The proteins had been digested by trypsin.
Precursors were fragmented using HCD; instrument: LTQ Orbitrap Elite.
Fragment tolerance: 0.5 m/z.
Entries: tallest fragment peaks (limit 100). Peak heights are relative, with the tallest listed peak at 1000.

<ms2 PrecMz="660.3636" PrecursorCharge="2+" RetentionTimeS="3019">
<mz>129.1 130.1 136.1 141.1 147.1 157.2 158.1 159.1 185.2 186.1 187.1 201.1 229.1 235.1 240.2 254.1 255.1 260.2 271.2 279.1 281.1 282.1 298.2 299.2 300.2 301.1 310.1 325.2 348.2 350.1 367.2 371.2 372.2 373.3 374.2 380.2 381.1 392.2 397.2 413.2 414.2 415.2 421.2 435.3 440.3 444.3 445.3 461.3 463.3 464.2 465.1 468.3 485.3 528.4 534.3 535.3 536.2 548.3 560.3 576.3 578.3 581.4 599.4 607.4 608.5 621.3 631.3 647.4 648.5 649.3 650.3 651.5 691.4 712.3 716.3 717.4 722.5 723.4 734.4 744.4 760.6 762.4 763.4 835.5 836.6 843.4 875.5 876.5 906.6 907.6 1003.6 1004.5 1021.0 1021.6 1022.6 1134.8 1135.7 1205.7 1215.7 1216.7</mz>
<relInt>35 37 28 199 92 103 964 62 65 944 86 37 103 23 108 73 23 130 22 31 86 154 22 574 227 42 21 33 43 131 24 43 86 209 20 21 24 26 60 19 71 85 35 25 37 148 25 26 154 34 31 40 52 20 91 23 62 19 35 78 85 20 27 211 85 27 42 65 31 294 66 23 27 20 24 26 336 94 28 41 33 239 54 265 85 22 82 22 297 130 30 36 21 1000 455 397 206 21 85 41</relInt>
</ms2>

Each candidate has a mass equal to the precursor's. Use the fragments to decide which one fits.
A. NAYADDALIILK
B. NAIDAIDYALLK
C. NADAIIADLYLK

B, namely NAIDAIDYALLK. Per candidate, the matched b and y ions number 9 for A, 16 for B and 12 for C.

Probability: 99%
Fragment ions:
y1-H2O+	129.1
y1-NH3+	130.1
imm(Y)	136.1
y1+	147.1
a2+	158.1
b2+	186.1
y2+	260.2
a3+	271.2
b3-H2O+	281.1
b3-NH3+	282.1
b3+	299.2
y3+	373.3
y3+ 13C	374.2
b4-NH3+	397.2
b4+	414.2
y4+	444.3
y4+ 13C	445.3
b5-NH3+	468.3
b5+	485.3
b6-NH3+	581.4
y5+	607.4
y5+ 13C	608.5
y6+	722.5
y6+ 13C	723.4
y7+	835.5
y7+ 13C	836.6
b8+	876.5
y8+	906.6
y8+ 13C	907.6
y9-H2O+	1003.6
y9+	1021.6
y9+ 13C	1022.6
y10+	1134.8
y10+ 13C	1135.7
y11+	1205.7